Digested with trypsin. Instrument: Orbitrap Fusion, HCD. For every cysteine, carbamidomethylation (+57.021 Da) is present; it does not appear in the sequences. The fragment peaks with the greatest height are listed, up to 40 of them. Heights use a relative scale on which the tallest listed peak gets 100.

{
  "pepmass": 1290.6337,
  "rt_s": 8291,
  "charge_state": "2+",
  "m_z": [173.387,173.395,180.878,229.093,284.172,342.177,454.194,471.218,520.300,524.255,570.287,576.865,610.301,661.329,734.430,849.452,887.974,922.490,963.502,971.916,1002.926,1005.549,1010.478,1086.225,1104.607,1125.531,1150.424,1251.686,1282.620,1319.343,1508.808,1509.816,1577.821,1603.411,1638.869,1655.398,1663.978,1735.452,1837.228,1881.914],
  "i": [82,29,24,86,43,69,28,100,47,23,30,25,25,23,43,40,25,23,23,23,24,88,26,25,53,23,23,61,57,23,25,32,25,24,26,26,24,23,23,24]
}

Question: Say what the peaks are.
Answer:
284.172 y_2
520.300 y_4
734.430 y_6
849.452 y_7
1005.549 y_9
1104.607 y_10
1251.686 y_11
1508.808 y_14
1881.914 y_17
229.093 b_2
342.177 b_3
471.218 b_4
570.287 b_5
454.194 b_4-NH3
1509.816 y_14 13C

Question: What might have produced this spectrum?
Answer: NNLEVEDEEGSLFVGVDTIHVHK [very strong]

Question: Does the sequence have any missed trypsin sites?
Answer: None present.